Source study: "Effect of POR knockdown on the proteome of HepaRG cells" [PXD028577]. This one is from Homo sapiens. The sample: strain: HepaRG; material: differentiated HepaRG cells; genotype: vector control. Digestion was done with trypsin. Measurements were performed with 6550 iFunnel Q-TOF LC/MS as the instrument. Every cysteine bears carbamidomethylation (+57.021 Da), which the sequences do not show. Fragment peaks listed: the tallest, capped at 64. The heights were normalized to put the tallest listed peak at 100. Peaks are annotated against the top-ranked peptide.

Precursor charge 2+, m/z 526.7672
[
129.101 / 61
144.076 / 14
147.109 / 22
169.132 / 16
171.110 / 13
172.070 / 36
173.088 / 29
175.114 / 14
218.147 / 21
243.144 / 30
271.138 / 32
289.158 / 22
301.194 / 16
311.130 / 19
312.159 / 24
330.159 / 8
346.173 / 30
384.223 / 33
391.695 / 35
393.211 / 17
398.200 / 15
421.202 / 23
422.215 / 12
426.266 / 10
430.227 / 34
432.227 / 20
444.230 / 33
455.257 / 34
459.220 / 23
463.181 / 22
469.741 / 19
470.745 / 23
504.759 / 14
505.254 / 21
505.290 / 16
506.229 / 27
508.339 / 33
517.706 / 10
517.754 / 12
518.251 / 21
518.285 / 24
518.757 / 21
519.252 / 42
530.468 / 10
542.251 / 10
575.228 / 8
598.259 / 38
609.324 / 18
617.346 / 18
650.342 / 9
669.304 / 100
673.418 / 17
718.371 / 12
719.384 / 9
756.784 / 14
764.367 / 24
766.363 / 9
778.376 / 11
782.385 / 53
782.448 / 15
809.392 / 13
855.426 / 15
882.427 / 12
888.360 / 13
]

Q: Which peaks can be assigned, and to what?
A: {"175.114": "y1 +R", "289.158": "y2 +N", "598.259": "y5 +GHD", "669.304": "y6 +A", "782.385": "y7 +L", "391.695": "y7²⁺", "469.741": "y9²⁺ +GV", "172.070": "b2 +[+43.0058]-AG", "271.138": "b3 +V", "384.223": "b4 +L", "455.257": "b5 +A", "764.367": "b8 +GHD", "432.227": "y8-H2O²⁺", "144.076": "a2", "243.144": "a3", "517.754": "p-H2O²⁺", "518.251": "p-NH3²⁺", "518.757": "p-NH3²⁺ 13C"}

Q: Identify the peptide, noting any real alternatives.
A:
1) [+43.0058]-AGVLAGHDNR | 85%

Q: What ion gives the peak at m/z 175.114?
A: Assignment for m/z 175.114: y1, i.e. the last residue (R), charge 1+.

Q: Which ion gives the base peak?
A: Peak m/z 669.304 -> y6: the last 6 residues (AGHDNR), charge 1+.

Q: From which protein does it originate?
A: Guanine nucleotide-binding protein G(I)/G(S)/G(T) subunit beta-2 (GNB2, P62879), residues 305 to 314 (shared; other genes: 2).